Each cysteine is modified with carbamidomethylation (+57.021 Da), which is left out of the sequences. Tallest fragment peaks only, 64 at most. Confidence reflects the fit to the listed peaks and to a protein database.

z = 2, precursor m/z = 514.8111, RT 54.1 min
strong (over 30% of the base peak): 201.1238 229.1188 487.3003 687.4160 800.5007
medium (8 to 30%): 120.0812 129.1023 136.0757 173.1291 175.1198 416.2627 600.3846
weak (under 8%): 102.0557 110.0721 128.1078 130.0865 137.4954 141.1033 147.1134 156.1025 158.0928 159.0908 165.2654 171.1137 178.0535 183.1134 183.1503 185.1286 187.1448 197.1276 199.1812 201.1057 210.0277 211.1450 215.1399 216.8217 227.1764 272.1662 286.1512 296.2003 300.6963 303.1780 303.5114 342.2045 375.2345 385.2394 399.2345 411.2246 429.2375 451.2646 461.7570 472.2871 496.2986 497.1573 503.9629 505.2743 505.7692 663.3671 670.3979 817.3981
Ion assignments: y1-NH3 at 158.0928, y1 at 175.1198, LA internal at 185.1286, II-CO internal at 199.1812, a2 at 201.1238, II internal at 227.1764, b2 at 229.1188, y2-NH3 at 286.1512, y5^2 at 300.6963, y2 at 303.1780, b3 at 342.2045, y3-NH3 at 399.2345, b4-H2O at 411.2246, y3 at 416.2627, b4 at 429.2375, y4 at 487.3003, y5 at 600.3846, y6 at 687.4160, y7 at 800.5007
Possible identities:
1. DIISLAIQR | very high
Mods: none
Formula: C45H81N13O14
Monoisotopic mass: 1027.6026 Da
Precursor mass error: +4.9 ppm
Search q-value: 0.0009
Protein match: Ribonuclease Y (rny, A0ABT6TII5)
Residues: 185-193
Measured neutral mass: 1027.608 Da

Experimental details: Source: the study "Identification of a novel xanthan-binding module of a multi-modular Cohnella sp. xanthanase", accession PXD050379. Taxonomy: Cohnella sp. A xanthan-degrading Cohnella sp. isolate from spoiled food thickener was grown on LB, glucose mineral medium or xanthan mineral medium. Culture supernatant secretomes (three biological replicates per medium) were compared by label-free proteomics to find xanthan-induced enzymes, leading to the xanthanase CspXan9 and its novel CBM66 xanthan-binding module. Digestion: trypsin. Instrument = Q Exactive HF; fragmentation = HCD.